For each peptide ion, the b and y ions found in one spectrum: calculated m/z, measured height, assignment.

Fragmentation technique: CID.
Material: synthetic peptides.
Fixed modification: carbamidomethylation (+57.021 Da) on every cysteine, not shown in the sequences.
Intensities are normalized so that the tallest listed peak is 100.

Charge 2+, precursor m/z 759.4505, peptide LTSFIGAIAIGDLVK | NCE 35
> {215.139, 0.7} b2
> {246.181, 0.7} y2
> {302.171, 1.5} b3
> {358.221, 1.1} y7^2
> {359.265, 4.1} y3
> {449.239, 9.2} b4
> {450.282, 2.3} y9^2
> {474.292, 9.1} y4
> {531.314, 21.3} y5
> {535.334, 3.2} y11^2
> {562.324, 15.3} b5
> {619.345, 3.0} b6
> {644.398, 20.1} y6
> {652.385, 2.6} y13^2
> {690.382, 6.7} b7
> {702.909, 5.6} y14^2
> {715.435, 39.2} y7
> {803.466, 7.4} b8
> {828.519, 20.9} y8
> {874.503, 8.1} b9
> {899.556, 13.3} y9
> {956.578, 100.0} y10
> {987.587, 9.5} b10
> {1044.609, 5.4} b11
> {1069.662, 53.0} y11
> {1159.636, 3.7} b12
> {1216.730, 6.0} y12
> {1272.720, 2.1} b13
> {1303.762, 9.4} y13
> {1371.788, 6.5} b14
> {1404.810, 0.2} y14

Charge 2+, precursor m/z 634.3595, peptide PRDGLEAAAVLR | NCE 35
> {254.161, 33.8} b2
> {288.203, 9.7} y2
> {334.672, 8.1} b6^2
> {365.216, 3.3} y7^2
> {369.188, 42.7} b3
> {370.190, 11.2} b7^2
> {387.271, 9.1} y3
> {405.709, 11.4} b8^2
> {426.210, 5.4} b4
> {441.227, 14.7} b9^2
> {450.269, 1.7} y9^2
> {458.309, 9.5} y4
> {507.783, 4.6} y10^2
> {529.346, 21.5} y5
> {539.294, 16.9} b5
> {547.304, 11.5} b11^2
> {585.833, 20.8} y11^2
> {600.383, 77.3} y6
> {668.336, 44.1} b6
> {729.425, 26.5} y7
> {739.373, 6.3} b7
> {810.410, 17.0} b8
> {842.509, 16.6} y8
> {881.448, 45.2} b9
> {899.531, 86.3} y9
> {980.516, 44.3} b10
> {1014.558, 100.0} y10
> {1093.600, 50.0} b11

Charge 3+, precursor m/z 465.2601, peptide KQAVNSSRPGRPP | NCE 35
> {185.116, 0.5} y3^2
> {213.123, 1.8} y2
> {214.137, 0.3} b4^2
> {257.161, 1.3} b2
> {262.153, 0.8} y5^2
> {271.158, 0.3} b5^2
> {328.198, 1.2} b3
> {358.190, 0.9} b7^2
> {369.224, 0.5} y3
> {383.720, 1.0} y7^2
> {426.246, 3.7} y4
> {427.236, 5.3} y8^2
> {427.266, 5.3} b4
> {436.241, 2.8} b8^2
> {484.257, 3.9} y9^2
> {484.767, 0.5} b9^2
> {513.278, 0.7} b10^2
> {523.299, 4.5} y5
> {533.791, 5.2} y10^2
> {569.310, 51.0} y11^2
> {591.329, 0.9} b11^2
> {628.341, 0.4} b6
> {633.339, 100.0} y12^2
> {639.855, 2.6} b12^2
> {715.373, 0.2} b7
> {871.474, 0.2} b8
> {1066.575, 0.1} y10

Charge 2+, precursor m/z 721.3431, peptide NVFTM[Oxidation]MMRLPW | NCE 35
> {205.097, 2.3} y1
> {214.119, 1.3} b2
> {302.150, 51.3} y2
> {361.187, 13.9} b3
> {415.234, 16.1} y3
> {417.212, 6.0} y6^2
> {462.235, 2.7} b4
> {490.729, 3.1} y7^2
> {514.230, 2.8} b8^2
> {541.253, 3.5} y8^2
> {570.772, 4.8} b9^2
> {571.335, 13.2} y4
> {614.787, 25.3} y9^2
> {619.298, 80.6} b10^2
> {664.322, 15.9} y10^2
> {702.376, 28.4} y5
> {740.311, 5.8} b6
> {833.416, 1.2} y6
> {871.351, 5.1} b7
> {980.451, 16.8} y7
> {1027.452, 26.9} b8
> {1081.499, 19.7} y8
> {1140.536, 100.0} b9
> {1228.568, 16.5} y9
> {1237.589, 12.5} b10
> {1327.636, 0.3} y10

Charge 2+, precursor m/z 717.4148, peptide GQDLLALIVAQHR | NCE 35
> {301.114, 7.4} b3
> {312.178, 12.0} y2
> {362.217, 3.4} y6^2
> {414.198, 11.1} b4
> {440.236, 36.0} y3
> {454.277, 6.6} y8^2
> {510.819, 11.3} y9^2
> {511.274, 63.8} y4
> {527.282, 15.7} b5
> {567.361, 13.6} y10^2
> {598.320, 27.1} b6
> {610.342, 100.0} y5
> {624.875, 18.6} y11^2
> {630.359, 6.0} b12^2
> {688.904, 75.3} y12^2
> {711.404, 0.2} b7
> {723.426, 23.4} y6
> {824.488, 21.8} b8
> {836.510, 55.1} y7
> {907.547, 93.2} y8
> {923.556, 13.5} b9
> {994.593, 10.6} b10
> {1020.631, 25.9} y9
> {1122.652, 4.1} b11
> {1133.715, 3.9} y10
> {1248.742, 6.2} y11
> {1259.711, 9.3} b12

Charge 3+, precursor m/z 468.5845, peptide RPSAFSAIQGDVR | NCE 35
> {171.100, 0.1} b3^2
> {175.119, 4.4} y1
> {195.111, 0.2} y3^2
> {254.161, 1.3} b2
> {274.187, 11.4} y2
> {280.153, 0.8} b5^2
> {287.651, 16.2} y5^2
> {323.669, 2.6} b6^2
> {341.193, 0.4} b3
> {344.193, 21.0} y6^2
> {359.188, 27.5} b7^2
> {379.711, 4.3} y7^2
> {389.214, 7.0} y3
> {412.230, 1.2} b4
> {415.730, 90.1} b8^2
> {423.227, 4.5} y8^2
> {446.236, 96.6} y4
> {479.759, 38.2} b9^2
> {496.762, 0.3} y9^2
> {508.270, 10.3} b10^2
> {559.299, 5.7} b5
> {565.783, 11.6} b11^2
> {574.294, 100.0} y5
> {615.317, 7.2} b12^2
> {624.323, 0.4} y12^2
> {646.331, 6.3} b6
> {687.378, 9.9} y6
> {717.368, 71.1} b7
> {758.416, 1.0} y7
> {830.452, 13.5} b8
> {845.448, 0.9} y8

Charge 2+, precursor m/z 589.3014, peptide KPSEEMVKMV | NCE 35
> {226.155, 6.6} b2
> {249.127, 20.5} y2
> {286.140, 0.2} b5^2
> {304.169, 0.1} y5^2
> {313.187, 0.3} b3
> {351.660, 0.1} b6^2
> {368.690, 0.3} y6^2
> {377.222, 12.2} y3
> {401.194, 0.3} b7^2
> {433.212, 0.1} y7^2
> {442.230, 2.0} b4
> {465.242, 5.7} b8^2
> {476.290, 2.8} y4
> {525.254, 9.9} y9^2
> {530.762, 100.0} b9^2
> {571.272, 12.8} b5
> {607.331, 1.9} y5
> {702.313, 7.1} b6
> {736.373, 2.3} y6
> {801.381, 51.1} b7
> {865.416, 1.8} y7
> {929.476, 56.2} b8
> {952.448, 6.8} y8
> {1049.501, 10.4} y9
> {1060.517, 0.6} b9

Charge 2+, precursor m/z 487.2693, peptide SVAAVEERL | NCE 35
> {187.108, 35.6} b2
> {258.145, 26.5} b3
> {288.203, 7.6} y2
> {323.182, 4.7} y5^2
> {329.182, 32.0} b4
> {358.701, 1.0} y6^2
> {394.219, 32.5} y7^2
> {417.246, 21.7} y3
> {421.722, 77.2} b8^2
> {428.250, 31.1} b5
> {546.288, 85.4} y4
> {557.293, 7.7} b6
> {645.357, 63.3} y5
> {686.336, 3.3} b7
> {716.394, 35.4} y6
> {787.431, 100.0} y7
> {842.437, 17.3} b8
> {886.499, 0.1} y8

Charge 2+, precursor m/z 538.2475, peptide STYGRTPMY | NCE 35
> {182.081, 11.1} y1
> {189.087, 8.3} b2
> {283.140, 0.1} b5^2
> {313.122, 1.8} y2
> {333.664, 0.3} b6^2
> {334.165, 12.0} y5^2
> {352.150, 1.4} b3
> {362.676, 0.3} y6^2
> {382.190, 1.6} b7^2
> {410.174, 28.8} y3
> {444.208, 100.0} y7^2
> {447.711, 27.1} b8^2
> {494.731, 3.3} y8^2
> {511.222, 8.4} y4
> {565.273, 7.5} b5
> {666.321, 20.1} b6
> {667.323, 8.3} y5
> {724.345, 33.0} y6
> {763.373, 0.5} b7
> {887.408, 44.1} y7
> {894.414, 31.9} b8
> {988.456, 0.1} y8

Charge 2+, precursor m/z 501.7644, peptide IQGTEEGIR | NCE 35
> {175.119, 1.7} y1
> {237.637, 0.1} y4^2
> {242.150, 27.0} b2
> {288.203, 0.5} y2
> {299.171, 2.1} b3
> {345.224, 4.6} y3
> {381.193, 0.7} y7^2
> {400.219, 1.4} b4
> {445.222, 17.5} y8^2
> {474.267, 4.5} y4
> {529.262, 1.1} b5
> {603.310, 5.6} y5
> {658.304, 0.9} b6
> {704.357, 4.3} y6
> {715.326, 0.3} b7
> {761.379, 100.0} y7
> {828.410, 1.4} b8
> {889.437, 2.7} y8

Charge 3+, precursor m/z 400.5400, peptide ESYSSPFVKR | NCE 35
> {152.111, 0.4} y2^2
> {175.119, 4.8} y1
> {217.082, 1.2} b2
> {275.179, 1.4} y4^2
> {303.214, 0.9} y2
> {323.705, 25.4} y5^2
> {367.221, 100.0} y6^2
> {380.145, 4.3} b3
> {402.282, 0.2} y3
> {410.737, 96.6} y7^2
> {467.177, 0.6} b4
> {492.269, 28.9} y8^2
> {513.251, 0.3} b9^2
> {535.785, 3.8} y9^2
> {549.351, 0.5} y4
> {554.209, 0.2} b5
> {646.404, 0.6} y5
> {651.262, 0.2} b6
> {733.436, 0.1} y6
> {798.330, 0.1} b7
> {820.468, 0.1} y7